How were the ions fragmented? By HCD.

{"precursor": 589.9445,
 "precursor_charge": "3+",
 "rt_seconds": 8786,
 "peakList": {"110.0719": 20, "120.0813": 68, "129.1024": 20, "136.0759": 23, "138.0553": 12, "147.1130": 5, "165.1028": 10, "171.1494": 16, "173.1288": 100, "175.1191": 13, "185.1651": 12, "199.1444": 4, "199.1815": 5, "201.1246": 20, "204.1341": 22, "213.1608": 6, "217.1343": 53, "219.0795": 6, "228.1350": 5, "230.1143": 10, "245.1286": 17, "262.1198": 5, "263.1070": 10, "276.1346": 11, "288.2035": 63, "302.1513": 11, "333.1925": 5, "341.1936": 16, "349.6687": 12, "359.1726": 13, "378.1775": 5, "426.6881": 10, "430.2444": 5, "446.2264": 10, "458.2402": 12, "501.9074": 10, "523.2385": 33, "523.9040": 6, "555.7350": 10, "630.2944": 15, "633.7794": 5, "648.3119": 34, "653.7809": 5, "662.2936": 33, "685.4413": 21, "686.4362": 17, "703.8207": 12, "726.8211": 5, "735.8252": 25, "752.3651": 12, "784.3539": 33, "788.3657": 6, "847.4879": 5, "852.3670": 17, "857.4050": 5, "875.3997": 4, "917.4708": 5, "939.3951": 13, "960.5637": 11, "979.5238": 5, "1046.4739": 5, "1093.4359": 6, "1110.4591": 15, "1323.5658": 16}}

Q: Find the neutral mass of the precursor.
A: 1766.812 Da; that is (m/z − 1.00728) times 3.

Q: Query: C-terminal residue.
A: Lysine, written K.

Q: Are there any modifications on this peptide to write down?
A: Yes, this peptide has oxidation on M12.

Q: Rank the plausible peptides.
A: SLPFGGVGNSGM(ox)GSYHGK, probability 99%

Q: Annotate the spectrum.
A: 147.1130 y1 | 204.1341 y2 | 341.1936 y3 | 648.3119 y6 | 852.3670 y8 | 426.6881 y8++ | 939.3951 y9 | 1110.4591 y11 | 555.7350 y11++ | 633.7794 y13++ | 1323.5658 y14 | 662.2936 y14++ | 735.8252 y15++ | 784.3539 y16++ | 523.2385 y16+++ | 201.1246 b2 | 129.1024 y1-H2O | 630.2944 y6-H2O | 788.3657 y8-CH4SO | 875.3997 y9-CH4SO | 1093.4359 y11-NH3 | 653.7809 y14-NH3++ | 726.8211 y15-H2O++ | 173.1288 a2 | 217.1343 int PF-CO | 245.1286 int PF | 262.1198 int FGG | 302.1513 int PFG | 359.1726 int PFGG | 458.2402 int PFGGV | 110.0719 imm H | 120.0813 imm F | 136.0759 imm Y